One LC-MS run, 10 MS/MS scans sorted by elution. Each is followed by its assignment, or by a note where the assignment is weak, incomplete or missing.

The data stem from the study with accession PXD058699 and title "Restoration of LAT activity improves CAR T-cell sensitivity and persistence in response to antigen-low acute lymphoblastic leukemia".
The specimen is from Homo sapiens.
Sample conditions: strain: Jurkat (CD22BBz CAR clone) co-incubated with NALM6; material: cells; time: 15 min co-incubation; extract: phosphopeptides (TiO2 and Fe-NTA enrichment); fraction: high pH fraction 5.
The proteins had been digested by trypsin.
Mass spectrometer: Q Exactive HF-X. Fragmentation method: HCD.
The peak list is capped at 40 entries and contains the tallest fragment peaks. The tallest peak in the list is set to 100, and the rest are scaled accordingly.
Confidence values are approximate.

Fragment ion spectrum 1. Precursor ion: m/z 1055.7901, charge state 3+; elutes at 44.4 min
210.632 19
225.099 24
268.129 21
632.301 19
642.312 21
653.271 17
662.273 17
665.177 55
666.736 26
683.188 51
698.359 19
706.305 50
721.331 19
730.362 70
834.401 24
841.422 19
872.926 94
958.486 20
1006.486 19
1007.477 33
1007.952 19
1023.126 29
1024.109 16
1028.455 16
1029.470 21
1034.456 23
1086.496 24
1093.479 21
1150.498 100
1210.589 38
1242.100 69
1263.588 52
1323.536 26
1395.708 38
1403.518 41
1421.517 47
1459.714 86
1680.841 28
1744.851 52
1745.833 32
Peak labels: y6 (706.31) | y7 +K (834.40) | y10 +GSD (1093.48) | y11 +G (1150.50) | y12 +I (1263.59) | y12++ (632.30) | y14 +PV (1459.71) | y14++ (730.36) | y17 +PST (1744.85) | y17++ (872.93) | y26++ (1242.10) | b2 +SH (225.10) | b6 (683.19) | b15 (1421.52) | y6-CH4SO (642.31) | y14-CH4SO (1395.71) | y14-CH4SO++ (698.36) | y17-CH4SO (1680.84) | y20-NH3++ (1007.48) | b6-H2O (665.18) | b14-H2O++ (666.74) | b15-H3PO4 (1323.54) | b15-H2O (1403.52) | b15-H3PO4++ (662.27) | precursor-H3PO4+++ (1023.13) | precursor-CH4SO+++ (1034.46)
Proposed peptides:
1. SHM(+15.99)S(+79.97)GSPGPGGSNTAPSTPVIGGSDKPGM(+15.99)EEK (confidence 65%)
2. SHM(+15.99)SGS(+79.97)PGPGGSNTAPSTPVIGGSDKPGM(+15.99)EEK (confidence 20%)
The fragments leave the site open.

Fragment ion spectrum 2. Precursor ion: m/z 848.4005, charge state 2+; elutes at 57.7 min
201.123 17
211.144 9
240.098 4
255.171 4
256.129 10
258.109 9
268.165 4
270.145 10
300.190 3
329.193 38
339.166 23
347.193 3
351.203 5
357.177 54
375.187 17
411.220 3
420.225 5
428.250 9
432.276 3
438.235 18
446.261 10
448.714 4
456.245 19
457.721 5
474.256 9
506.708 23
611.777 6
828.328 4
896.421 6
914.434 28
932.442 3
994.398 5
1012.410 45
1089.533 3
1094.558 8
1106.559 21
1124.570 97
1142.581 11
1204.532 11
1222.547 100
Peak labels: y3 +PGR (329.19) | y8 (828.33) | y10 +PS (1012.41) | y10++ (506.71) | y12 +PL (1222.55) | y12++ (611.78) | b2 +VT (201.12) | b4 +SS (375.19) | b5 +V (474.26) | y10-H3PO4 (914.43) | y10-H2O (994.40) | y10-H3PO4++ (457.72) | y12-H3PO4 (1124.57) | y12-H2O (1204.53) | b3-H2O (270.15) | b4-H2O (357.18) | b5-H2O (456.25) | a4 (347.19) | a5 (446.26) | internal PL (211.14)
Proposed peptides:
1. VTSSVPLPSGSTSS(+79.97)PGR (confidence 70%)
2. VTSSVPLPSGSTS(+79.97)SPGR (confidence 5%)
3. VTSSVPLPSGS(+79.97)TSSPGR (confidence 5%)
4. VTSSVPLPSGST(+79.97)SSPGR (confidence 5%)
The fragments leave the site open.

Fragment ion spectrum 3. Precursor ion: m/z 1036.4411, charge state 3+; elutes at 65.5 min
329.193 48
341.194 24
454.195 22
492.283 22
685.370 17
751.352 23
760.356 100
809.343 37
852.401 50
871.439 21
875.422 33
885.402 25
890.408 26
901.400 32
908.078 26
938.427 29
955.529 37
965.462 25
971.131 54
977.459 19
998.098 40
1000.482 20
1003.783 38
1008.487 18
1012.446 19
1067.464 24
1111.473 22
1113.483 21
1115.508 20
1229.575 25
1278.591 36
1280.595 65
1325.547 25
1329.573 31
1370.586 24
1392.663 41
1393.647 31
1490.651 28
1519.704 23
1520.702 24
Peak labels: y3 +HGK (341.19) | y14++ (809.34) | y22++ (1278.59) | b13 (1490.65) | y9-H3PO4 (1012.45) | y14-H3PO4 (1519.70) | y14-H3PO4++ (760.36) | y22-H3PO4++ (1229.58) | b5-H3PO4 (454.20) | b13-H3PO4 (1392.66) | precursor-H3PO4+++ (1003.78) | y14-H3PO4 M+1 (1520.70)
Proposed peptides:
1. TGEPS(+79.97)PPHDILHEPPDVVS(+79.97)DDEKDHGK (confidence 50%)
2. T(+79.97)GEPSPPHDILHEPPDVVS(+79.97)DDEKDHGK (confidence 10%)
The fragments leave the site open.

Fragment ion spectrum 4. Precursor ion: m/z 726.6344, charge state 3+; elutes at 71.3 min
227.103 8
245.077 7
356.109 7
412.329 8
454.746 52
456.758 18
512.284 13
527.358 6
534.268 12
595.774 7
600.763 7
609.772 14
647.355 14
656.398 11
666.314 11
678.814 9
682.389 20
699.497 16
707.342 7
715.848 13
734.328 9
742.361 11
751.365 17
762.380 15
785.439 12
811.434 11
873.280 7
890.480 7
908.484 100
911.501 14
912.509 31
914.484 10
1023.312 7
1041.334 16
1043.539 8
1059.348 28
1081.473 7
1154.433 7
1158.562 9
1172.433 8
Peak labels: y4 (512.28) | y6 +GI (682.39) | y7 +E (811.43) | y8 +P (908.48) | y8++ (454.75) | y8-H2O (890.48) | b12-H3PO4 (1059.35) | b13-H3PO4 (1172.43) | internal PE (227.10) | internal ED (245.08) | internal PEGIH (534.27) | internal PEGIHL (647.36)
Proposed peptides:
1. GEGGSEDGS(+79.97)EDGLPEGIHLDK (confidence 45%)
2. GEGGS(+79.97)EDGSEDGLPEGIHLDK (confidence 40%)
The fragments leave the site open.

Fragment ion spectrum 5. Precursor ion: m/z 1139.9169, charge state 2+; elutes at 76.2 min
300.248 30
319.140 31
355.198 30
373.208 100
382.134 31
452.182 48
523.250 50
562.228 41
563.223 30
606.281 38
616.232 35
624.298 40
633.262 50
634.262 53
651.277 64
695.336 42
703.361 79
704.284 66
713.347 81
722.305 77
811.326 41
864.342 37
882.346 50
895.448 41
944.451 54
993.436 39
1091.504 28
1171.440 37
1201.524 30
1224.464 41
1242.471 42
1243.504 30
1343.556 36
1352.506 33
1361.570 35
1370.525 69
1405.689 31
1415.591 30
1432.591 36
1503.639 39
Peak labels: b5 (452.18) | b7 +QA (651.28) | b8 +A (722.31) | b9 +C(+57.02) (882.35) | b12 +SDS (1171.44) | b13 +A (1242.47) | b14 +Q (1370.53) | y4-H3PO4 (373.21) | y8-H3PO4 (811.33) | b6-H2O (562.23) | b6-NH3 (563.22) | b7-H2O (633.26) | b7-NH3 (634.26) | b9-H2O (864.34) | b13-H2O (1224.46) | b14-H2O (1352.51)
Proposed peptides:
1. GGSYSQAAC(+57.02)SDSAQGS(+79.97)DVS(+79.97)LTA (confidence 80%)
2. GGSYSQAAC(+57.02)SDSAQGS(+79.97)DVSLT(+79.97)A (confidence 5%)
The fragments leave the site open.

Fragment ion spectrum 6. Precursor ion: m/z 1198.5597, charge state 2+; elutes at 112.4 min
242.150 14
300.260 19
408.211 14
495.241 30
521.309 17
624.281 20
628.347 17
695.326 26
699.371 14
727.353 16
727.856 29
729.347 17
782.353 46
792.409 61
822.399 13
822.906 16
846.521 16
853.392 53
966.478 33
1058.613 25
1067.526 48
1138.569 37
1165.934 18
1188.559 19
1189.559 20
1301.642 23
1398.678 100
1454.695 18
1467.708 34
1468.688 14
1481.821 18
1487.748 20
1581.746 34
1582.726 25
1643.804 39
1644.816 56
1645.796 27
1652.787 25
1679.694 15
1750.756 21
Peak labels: y4 (408.21) | y5 +S (495.24) | y6 +E (624.28) | y7 +A (695.33) | y8 +S (782.35) | y9 +A (853.39) | y10 +L (966.48) | y11 +T (1067.53) | y12 +A (1138.57) | y13 +Y (1301.64) | y14 +P (1398.68) | y17 +ANS(+79.97) (1750.76) | y15-H3PO4 (1467.71) | y16-H3PO4 (1581.75) | y17-H3PO4 (1652.79) | b7-H2O (628.35) | precursor-H2O++ (1189.56) | internal LGA (242.15)
Proposed peptides:
1. GFLGASLANS(+79.97)PYATLASAESSSSK (confidence 99%)
Backbone bonds with an ion: 12 of 23

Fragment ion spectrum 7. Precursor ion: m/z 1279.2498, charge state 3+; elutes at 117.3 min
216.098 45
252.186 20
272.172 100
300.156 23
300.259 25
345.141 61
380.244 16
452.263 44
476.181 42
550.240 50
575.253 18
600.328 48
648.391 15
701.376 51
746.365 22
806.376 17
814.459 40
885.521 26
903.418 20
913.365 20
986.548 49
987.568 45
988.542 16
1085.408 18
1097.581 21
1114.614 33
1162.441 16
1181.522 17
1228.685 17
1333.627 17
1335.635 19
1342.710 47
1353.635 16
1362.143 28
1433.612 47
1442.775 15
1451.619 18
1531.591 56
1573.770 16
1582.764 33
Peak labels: y2 +PR (272.17) | y4 +PT(+79.97) (550.24) | y6 +PV (746.37) | y7 +S(+79.97) (913.37) | y9 +GD (1085.41) | y13 (1531.59) | b2 +SQ (216.10) | b3 +E (345.14) | b4 +M (476.18) | b5 +V (575.25) | b9 (903.42) | y4-H3PO4 (452.26) | y13-H3PO4 (1433.61) | b16-H2O (1573.77)
Proposed peptides:
1. SQEMVTGGILGPGNHLLDSPSLTPGEYGDS(+79.97)PVPT(+79.97)PR (confidence 90%)
Backbone bonds with an ion: 11 of 35

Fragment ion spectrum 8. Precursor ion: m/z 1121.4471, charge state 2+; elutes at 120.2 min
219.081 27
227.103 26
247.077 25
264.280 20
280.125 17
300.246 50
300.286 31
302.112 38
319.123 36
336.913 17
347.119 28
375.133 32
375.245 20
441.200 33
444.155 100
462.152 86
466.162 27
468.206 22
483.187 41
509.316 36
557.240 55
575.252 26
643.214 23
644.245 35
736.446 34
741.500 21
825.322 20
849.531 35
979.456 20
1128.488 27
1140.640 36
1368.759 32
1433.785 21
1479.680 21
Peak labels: y3 +WDY (483.19) | y4 +C(+57.02) (643.21) | b2 +DM (247.08) | b3 +Q (375.13) | b5 +SI (575.25) | y6-H3PO4 (825.32) | b4-H2O (444.16) | b5-H2O (557.24) | b10-NH3 (1128.49) | a2 (219.08)
Proposed peptides:
1. DMQSIQNSLQSSS(+79.97)LC(+57.02)WDY (confidence 35%)
2. DMQSIQNS(+79.97)LQSSSLC(+57.02)WDY (confidence 30%)
3. DMQSIQNSLQS(+79.97)SSLC(+57.02)WDY (confidence 15%)
4. DMQSIQNSLQSS(+79.97)SLC(+57.02)WDY (confidence 10%)
The fragments leave the site open.

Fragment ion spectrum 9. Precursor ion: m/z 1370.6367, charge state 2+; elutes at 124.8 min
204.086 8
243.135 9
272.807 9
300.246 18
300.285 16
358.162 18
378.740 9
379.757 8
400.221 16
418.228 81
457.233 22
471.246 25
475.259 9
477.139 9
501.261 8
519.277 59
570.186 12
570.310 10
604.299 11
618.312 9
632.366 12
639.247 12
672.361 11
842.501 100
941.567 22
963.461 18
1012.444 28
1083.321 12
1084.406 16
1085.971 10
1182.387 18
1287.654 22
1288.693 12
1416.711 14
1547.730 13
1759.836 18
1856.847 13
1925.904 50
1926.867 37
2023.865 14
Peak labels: y4 (418.23) | y5 +T (519.28) | y6 +L (632.37) | y8 +PL (842.50) | y9 +V (941.57) | y12 +C(+57.02)AD (1287.65) | y13 +E (1416.71) | y14 +M (1547.73) | y16 +PD (1759.84) | y18 +PS(+79.97) (2023.87) | y18++ (1012.44) | y19++ +F (1085.97) | b4 (457.23) | b5 +L (570.31) | y4-H2O (400.22) | y5-H2O (501.26) | y18-H3PO4 (1925.90) | y18-H3PO4++ (963.46) | internal LE (243.14) | internal DLE (358.16) | internal DLEL (471.25) | internal PS(+79.97)PD (477.14)
Proposed peptides:
1. VDLELFPS(+79.97)PDMEC(+57.02)ADVPLLTPSSK (confidence 90%)
Backbone bonds with an ion: 12 of 23

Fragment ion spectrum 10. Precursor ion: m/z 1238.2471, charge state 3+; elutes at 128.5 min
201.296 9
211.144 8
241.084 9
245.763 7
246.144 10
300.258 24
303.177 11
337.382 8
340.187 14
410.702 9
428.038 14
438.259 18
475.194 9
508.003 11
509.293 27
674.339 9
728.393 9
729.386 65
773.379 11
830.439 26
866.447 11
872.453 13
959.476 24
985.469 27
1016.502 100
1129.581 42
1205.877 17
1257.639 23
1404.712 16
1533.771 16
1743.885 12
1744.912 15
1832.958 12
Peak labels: y2 +QR (303.18) | y6 (729.39) | y7 +T (830.44) | y8 +E (959.48) | y9 +G (1016.50) | y10 +I (1129.58) | y11 +Q (1257.64) | y12 +F (1404.71) | y13 +E (1533.77) | y15 +PI (1743.89) | y15++ (872.45) | internal PI (211.14) | internal PIE (340.19) | internal PIEFQI (728.39)
Proposed peptides:
1. YSLGSITS(+79.97)PSPISS(+79.97)PTFSPIEFQIGETPLSEQR (confidence 10%)
2. YSLGSITS(+79.97)PSPISSPTFS(+79.97)PIEFQIGETPLSEQR (confidence 5%)
3. YSLGSITS(+79.97)PS(+79.97)PISSPTFSPIEFQIGETPLSEQR (confidence 5%)
4. YSLGSITSPS(+79.97)PISS(+79.97)PTFSPIEFQIGETPLSEQR (confidence 5%)
The fragments leave the site open.